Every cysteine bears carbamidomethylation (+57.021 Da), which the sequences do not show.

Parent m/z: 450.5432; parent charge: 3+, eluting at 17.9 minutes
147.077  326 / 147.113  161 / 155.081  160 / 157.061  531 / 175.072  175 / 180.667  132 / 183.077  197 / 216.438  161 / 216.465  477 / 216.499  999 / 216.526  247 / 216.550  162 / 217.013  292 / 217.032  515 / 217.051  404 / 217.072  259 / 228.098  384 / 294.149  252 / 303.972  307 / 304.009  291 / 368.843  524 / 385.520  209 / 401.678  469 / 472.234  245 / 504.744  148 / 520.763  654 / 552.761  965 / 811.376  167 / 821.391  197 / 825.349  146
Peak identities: 147.11 y(1) +K, 294.15 y(2) +M[Oxidation], 821.39 y(6), 552.76 y(9)^2+ +PGE, 368.84 y(9)^3+, 175.07 b(2) +SS, 520.76 y(9)-CH4SO^2+, 157.06 b(2)-H2O, 228.10 b(3)-H2O, 147.08 a(2)
Ranked matches:
#1 SSAPGEYHQVM[Oxidation]K, probability 90%
Modifications: oxidation on M11 | Formula: C57H88N16O20S | Theoretical neutral mass: 1348.6082 Da | Cleavages seen: 5 of 11 | Protein match: Microtubule actin crosslinking factor 1 (MACF1, A0AAA9T0L5) | Protein's organism: Bos taurus | Measured neutral mass: 1348.608 Da

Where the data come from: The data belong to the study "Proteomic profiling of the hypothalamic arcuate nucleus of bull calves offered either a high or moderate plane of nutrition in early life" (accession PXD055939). The biological material was derived from Bos taurus. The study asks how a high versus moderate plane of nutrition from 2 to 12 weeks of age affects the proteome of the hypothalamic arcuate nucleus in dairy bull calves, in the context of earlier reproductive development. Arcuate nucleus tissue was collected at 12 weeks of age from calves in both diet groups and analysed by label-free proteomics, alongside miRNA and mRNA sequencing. Tissue homogenised with beads, protein extracted and digested with the PreOmics iST kit; peptides in 3% acetonitrile/0.1% formic acid analysed by label-free nanoLC-MS/MS on an M-Class UPLC coupled to a Q Exactive HF-X; MaxQuant/Andromeda search. The sample: material: hypothalamic arcuate nucleus. Protease used: trypsin. Fragmentation = HCD.